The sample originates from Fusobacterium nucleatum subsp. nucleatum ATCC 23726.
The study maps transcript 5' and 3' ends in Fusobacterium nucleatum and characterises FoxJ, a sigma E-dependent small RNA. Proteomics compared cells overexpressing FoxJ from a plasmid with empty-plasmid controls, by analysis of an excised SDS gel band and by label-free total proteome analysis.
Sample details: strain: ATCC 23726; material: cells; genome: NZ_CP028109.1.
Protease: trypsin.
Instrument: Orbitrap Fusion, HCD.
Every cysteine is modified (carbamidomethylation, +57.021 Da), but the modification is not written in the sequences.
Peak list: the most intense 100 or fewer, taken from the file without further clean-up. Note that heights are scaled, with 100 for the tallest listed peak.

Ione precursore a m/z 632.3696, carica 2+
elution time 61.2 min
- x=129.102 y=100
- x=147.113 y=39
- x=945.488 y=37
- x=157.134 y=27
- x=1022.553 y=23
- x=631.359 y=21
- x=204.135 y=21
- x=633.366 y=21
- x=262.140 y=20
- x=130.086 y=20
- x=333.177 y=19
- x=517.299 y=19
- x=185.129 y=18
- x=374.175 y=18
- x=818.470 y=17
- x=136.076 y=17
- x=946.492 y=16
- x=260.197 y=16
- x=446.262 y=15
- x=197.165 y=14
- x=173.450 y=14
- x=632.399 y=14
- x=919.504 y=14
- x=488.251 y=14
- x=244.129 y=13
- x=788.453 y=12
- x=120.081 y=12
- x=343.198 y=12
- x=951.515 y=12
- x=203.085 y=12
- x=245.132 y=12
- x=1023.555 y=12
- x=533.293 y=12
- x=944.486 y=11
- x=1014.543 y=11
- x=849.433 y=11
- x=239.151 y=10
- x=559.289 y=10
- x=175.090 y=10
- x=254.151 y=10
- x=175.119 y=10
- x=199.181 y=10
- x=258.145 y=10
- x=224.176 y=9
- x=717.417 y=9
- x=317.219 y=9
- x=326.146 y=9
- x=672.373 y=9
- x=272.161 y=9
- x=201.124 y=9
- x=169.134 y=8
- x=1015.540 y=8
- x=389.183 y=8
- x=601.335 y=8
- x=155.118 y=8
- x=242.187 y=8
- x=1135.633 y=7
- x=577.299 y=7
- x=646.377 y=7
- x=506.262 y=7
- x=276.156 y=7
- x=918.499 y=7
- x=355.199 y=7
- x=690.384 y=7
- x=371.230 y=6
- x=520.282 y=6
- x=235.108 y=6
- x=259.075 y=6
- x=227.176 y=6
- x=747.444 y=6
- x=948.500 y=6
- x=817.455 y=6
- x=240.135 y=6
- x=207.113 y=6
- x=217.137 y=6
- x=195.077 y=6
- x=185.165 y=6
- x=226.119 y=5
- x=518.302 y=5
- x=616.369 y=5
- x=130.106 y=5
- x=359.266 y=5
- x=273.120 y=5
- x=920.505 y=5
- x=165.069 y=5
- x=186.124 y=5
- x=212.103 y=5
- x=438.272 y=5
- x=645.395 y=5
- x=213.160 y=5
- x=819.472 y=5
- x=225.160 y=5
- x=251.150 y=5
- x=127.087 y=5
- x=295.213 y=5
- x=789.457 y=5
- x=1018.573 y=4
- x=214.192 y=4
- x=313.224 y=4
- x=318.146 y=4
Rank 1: KLAYATVAIADK
Conf.: high
PTMs: none | Chemical formula: C58H98N14O17 | Monoisotopic mass: 1262.7234 Da | Mass error: +1.0 ppm | Intensity explained: 38% | Protein: Large ribosomal subunit protein uL10 (rplJ, Q8RHI4) | Residues: 153-164 | Observed mass: 1262.725 Da | Residues the ladder does not order: none
Fragment matches:
129.102  y1-H2O
130.086  y1-NH3
130.106  y1-H2O 13C
136.076  imm(Y)
147.113  y1
214.192  a2
224.176  b2-H2O
225.160  b2-NH3
242.187  b2
244.129  y2-H2O
254.151  internal ATV-H2O
262.140  y2
272.161  internal ATV
295.213  b3-H2O
313.224  b3
333.177  y3
343.198  internal ATVA
446.262  y4
517.299  y5
518.302  y5 13C
616.369  y6
717.417  y7
747.444  b7
788.453  y8
789.457  y8 13C
951.515  y9
1022.553  y10
1023.555  y10 13C
1135.633  y11